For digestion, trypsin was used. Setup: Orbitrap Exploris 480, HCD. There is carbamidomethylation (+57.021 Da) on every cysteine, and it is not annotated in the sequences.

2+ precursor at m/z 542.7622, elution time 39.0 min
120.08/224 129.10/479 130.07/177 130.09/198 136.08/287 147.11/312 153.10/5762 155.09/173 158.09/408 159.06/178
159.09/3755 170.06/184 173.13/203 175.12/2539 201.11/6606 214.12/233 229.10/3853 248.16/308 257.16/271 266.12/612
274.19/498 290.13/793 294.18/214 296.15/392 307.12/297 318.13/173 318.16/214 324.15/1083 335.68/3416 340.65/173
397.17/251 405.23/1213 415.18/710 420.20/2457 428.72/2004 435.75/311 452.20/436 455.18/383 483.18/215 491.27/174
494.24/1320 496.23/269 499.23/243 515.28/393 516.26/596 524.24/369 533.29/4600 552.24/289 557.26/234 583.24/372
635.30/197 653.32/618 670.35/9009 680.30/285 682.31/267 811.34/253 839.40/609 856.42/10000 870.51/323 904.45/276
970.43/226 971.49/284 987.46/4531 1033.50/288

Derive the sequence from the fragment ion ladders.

Precursor neutral mass is 1083.510 Da (m/z 542.7622, charge state 2+).

y series (read from the C-terminus; start 19.018, water plus a proton):
y1 175.12: +156.10 = R
y2 274.19: +99.07 = V
y3 405.23: +131.04 = M
y4 533.29: +128.06 = Q
y5 670.35: +137.06 = H
y6 856.42: +186.07 = W
y7 987.46: +131.04 = M
The whole peptide (MH+) lies 97.06 above the last y ion, matching P

b fragments, read from the N-terminus, starting with one proton (1.007):
b2 229.10: +228.09 = a mass that would fit D + L/I, or E + V, or M + P, or N + N
b3 415.18: +186.08 = W
b4 552.24: +137.06 = H
b5 680.30: +128.06 = Q
b6 811.34: +131.04 = M
MH+ - H2O - last b ion: 255.17 = a mass that would fit R + V

matched_peptide = PMWHQMVR; calculated_mass = 1083.511 Da.

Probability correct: 99%
Identified fragments: y6 at 856.42, y5 at 670.35, a2 at 201.11, y4 at 533.29, y7 at 987.46, b2 at 229.10, imm W at 159.09, y5²⁺ at 335.68, y1 at 175.12, y6-NH3²⁺ at 420.20, y6²⁺ at 428.72, y7²⁺ at 494.24, y3 at 405.23, internal WH at 324.15, internal MW-CO at 290.13, b3 at 415.18, y5-NH3 at 653.32, internal HQ at 266.12, y6-NH3 at 839.40, y4-NH3 at 516.26, y2 at 274.19, internal WHQ at 452.20, y1-NH3 at 158.09, y4-H2O at 515.28, internal WH-CO at 296.15, internal MWH at 455.18, internal MWHQ at 583.24, a4 at 524.24, b4 at 552.24, b5 at 680.30, y2-NH3 at 257.16, internal HQMV at 496.23, b6 at 811.34, b3-H2O at 397.17, y7-NH3 at 970.43, internal MW at 318.13, b5²⁺ at 340.65